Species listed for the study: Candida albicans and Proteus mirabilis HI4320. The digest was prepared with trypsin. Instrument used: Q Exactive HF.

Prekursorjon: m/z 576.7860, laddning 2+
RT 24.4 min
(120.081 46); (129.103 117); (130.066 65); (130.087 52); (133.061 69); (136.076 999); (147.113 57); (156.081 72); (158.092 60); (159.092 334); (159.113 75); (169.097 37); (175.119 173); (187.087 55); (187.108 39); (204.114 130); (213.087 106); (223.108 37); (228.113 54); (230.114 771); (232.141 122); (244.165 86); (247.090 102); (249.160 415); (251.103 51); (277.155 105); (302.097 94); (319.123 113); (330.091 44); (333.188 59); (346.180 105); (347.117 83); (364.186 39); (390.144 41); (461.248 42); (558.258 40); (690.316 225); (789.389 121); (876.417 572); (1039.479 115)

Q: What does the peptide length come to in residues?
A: The peptide is 10 residues long.

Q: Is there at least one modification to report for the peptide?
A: Modifications to report: none.

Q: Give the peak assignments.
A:
m/z 175.119: y1
m/z 232.141: y2
m/z 333.188: y3
m/z 461.248: y4
m/z 690.316: y6
m/z 789.389: y7
m/z 876.417: y8
m/z 1039.479: y9
m/z 277.155: b2
m/z 364.186: b3
m/z 158.092: y1-NH3
m/z 558.258: y5-NH3
m/z 346.180: b3-H2O
m/z 249.160: a2
m/z 159.113: internal SV-CO
m/z 169.097: internal SV-H2O
m/z 187.108: internal SV
m/z 223.108: internal YS-CO
m/z 230.114: internal QT
m/z 251.103: internal YS
m/z 136.076: imm. Y

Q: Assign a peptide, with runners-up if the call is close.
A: IYSVDNQTGR [0.99]

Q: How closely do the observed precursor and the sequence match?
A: The mass error is +0.3 ppm, as the calculated m/z is 576.7858.